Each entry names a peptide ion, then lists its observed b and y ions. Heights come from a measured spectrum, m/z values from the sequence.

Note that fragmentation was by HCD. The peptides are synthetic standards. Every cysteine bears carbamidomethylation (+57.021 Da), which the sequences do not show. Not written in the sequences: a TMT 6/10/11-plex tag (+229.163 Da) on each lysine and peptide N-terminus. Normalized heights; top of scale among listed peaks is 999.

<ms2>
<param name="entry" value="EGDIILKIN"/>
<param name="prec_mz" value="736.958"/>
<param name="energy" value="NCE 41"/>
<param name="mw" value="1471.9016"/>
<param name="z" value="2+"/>
<Mz>133.061 359.213 416.234 531.261 603.403 614.389 644.345 670.931 716.487 757.429 829.571 870.513 942.655 1114.703</Mz>
<rel>50 160 40 999 130 509 470 170 130 549 100 300 120 60</rel>
<label>"y1" "b1" "b2" "b3" "y3" "b7++" "b4" "b8++" "y4" "b5" "y5" "b6" "y6" "y8"</label>
</ms2>

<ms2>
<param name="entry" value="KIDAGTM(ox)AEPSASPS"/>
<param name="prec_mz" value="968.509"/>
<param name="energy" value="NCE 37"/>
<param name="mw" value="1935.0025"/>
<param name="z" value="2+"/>
<Mz>203.103 290.135 361.172 545.257 587.428 596.344 631.863 696.384 700.512 744.910 788.426 815.539 886.576 943.598 1044.645 1191.681 1262.718 1391.760</Mz>
<rel>999 220 10 150 290 320 240 390 90 30 30 400 80 90 110 30 30 70</rel>
<label>"y2" "y3" "y4" "y6" "b1" "b7++" "b8++" "b9++" "b2" "b10++" "b11++" "b3" "b4" "b5" "b6" "b7" "b8" "b9"</label>
</ms2>

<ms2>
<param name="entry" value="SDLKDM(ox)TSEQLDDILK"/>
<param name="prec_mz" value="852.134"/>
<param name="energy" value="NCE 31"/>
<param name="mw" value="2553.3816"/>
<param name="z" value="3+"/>
<Mz>317.202 376.276 432.229 451.789 489.360 509.303 602.444 633.344 676.860 717.471 741.382 805.411 832.498 861.953 919.466 976.980 1033.522 1073.640 1289.715</Mz>
<rel>50 649 350 100 500 999 450 50 50 400 150 200 350 100 150 200 50 50 50</rel>
<label>"b1" "y1" "b2" "b4++" "y2" "b5++" "y3" "b7++" "b8++" "y4" "b9++" "b10++" "y5" "b11++" "b12++" "b13++" "b14++" "y7" "y9"</label>
</ms2>

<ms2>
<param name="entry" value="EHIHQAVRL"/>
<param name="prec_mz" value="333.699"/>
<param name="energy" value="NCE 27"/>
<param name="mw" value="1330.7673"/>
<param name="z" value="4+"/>
<Mz>132.102 229.658 248.639 249.476 288.203 292.163 305.182 315.842 325.195 359.213 362.217 373.711 387.271 418.759 437.740 458.309 496.272 586.367 609.356 723.426 746.415</Mz>
<rel>75 50 275 300 799 300 50 25 200 774 325 674 999 75 250 699 899 225 624 25 25</rel>
<label>"y1" "y4++" "b2++" "b4+++" "y2" "b5+++" "b3++" "b6+++" "y8+++" "b1" "y6++" "b4++" "y3" "y7++" "b5++" "y4" "b2" "y5" "b3" "y6" "b4"</label>
</ms2>

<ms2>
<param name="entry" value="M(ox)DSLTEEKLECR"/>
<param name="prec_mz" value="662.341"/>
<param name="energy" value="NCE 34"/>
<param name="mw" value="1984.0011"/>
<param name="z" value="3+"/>
<Mz>175.119 335.150 377.206 464.192 467.771 492.233 532.292 577.276 579.265 596.813 647.337 692.349 703.879 704.873 747.395 761.415 804.909 825.937 905.952 922.439 934.534</Mz>
<rel>290 999 50 40 260 110 320 60 50 90 110 40 90 120 360 50 160 160 40 20 10</rel>
<label>"y1" "y2" "b1" "y3" "y5++" "b2" "y6++" "y4" "b3" "y7++" "y8++" "b4" "y9++" "b8++" "y10++" "b9++" "y11++" "b10++" "b11++" "b6" "y5"</label>
</ms2>

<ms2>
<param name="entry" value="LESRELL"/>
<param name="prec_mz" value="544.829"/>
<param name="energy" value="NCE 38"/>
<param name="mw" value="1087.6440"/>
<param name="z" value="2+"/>
<Mz>132.102 245.186 343.254 358.219 422.740 472.297 479.282 530.330 559.329 617.362 746.404</Mz>
<rel>400 266 533 866 866 999 533 133 266 932 400</rel>
<label>"y1" "y2" "b1" "b4++" "b5++" "b2" "b6++" "y4" "b3" "y5" "y6"</label>
</ms2>

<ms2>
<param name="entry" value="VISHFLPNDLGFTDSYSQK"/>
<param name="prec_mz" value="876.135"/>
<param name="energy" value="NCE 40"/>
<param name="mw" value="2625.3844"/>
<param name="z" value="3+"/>
<Mz>329.239 333.710 376.276 407.245 442.323 463.787 504.334 529.355 569.335 591.366 626.848 666.414 754.430 813.482 841.462 926.566 956.489 1057.536 1204.605 1261.626</Mz>
<rel>420 599 629 240 450 60 210 999 10 410 60 869 130 420 200 170 100 80 30 50</rel>
<label>"b1" "b4++" "y1" "b5++" "b2" "b6++" "y2" "b3" "b8++" "y3" "b9++" "b4" "y4" "b5" "y5" "b6" "y6" "y7" "y8" "y9"</label>
</ms2>

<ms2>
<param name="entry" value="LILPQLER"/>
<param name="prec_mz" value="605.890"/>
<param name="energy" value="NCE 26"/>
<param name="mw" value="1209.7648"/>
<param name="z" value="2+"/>
<Mz>175.119 343.254 417.246 456.338 569.422 642.357 755.441 794.534 868.525 907.618 1036.660</Mz>
<rel>999 819 40 430 939 549 430 370 719 200 719</rel>
<label>"y1" "b1" "y3" "b2" "b3" "y5" "y6" "b5" "y7" "b6" "b7"</label>
</ms2>

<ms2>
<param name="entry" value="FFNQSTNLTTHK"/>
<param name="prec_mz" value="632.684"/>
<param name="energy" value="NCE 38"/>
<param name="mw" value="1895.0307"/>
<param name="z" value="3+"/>
<Mz>257.171 307.695 358.219 376.276 377.239 414.761 471.782 513.335 522.306 524.307 565.822 614.382 638.350 686.873 715.430 766.409 828.514 853.441 942.557 954.488 1043.605 1068.531 1181.615 1282.663</Mz>
<rel>549 180 110 999 340 30 20 779 20 370 10 559 460 10 470 360 90 200 60 130 30 270 50 20</rel>
<label>"y2++" "y3++" "y4++" "y1" "b1" "y5++" "y6++" "y2" "y7++" "b2" "y8++" "y3" "b3" "y10++" "y4" "b4" "y5" "b5" "y6" "b6" "y7" "b7" "b8" "b9"</label>
</ms2>

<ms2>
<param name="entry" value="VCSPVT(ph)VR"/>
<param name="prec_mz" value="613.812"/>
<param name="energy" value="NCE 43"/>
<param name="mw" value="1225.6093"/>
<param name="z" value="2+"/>
<Mz>175.119 274.187 329.239 489.269 576.301 673.354 772.422</Mz>
<rel>999 320 290 300 629 20 130</rel>
<label>"y1" "y2" "b1" "b2" "b3" "b4" "b5"</label>
</ms2>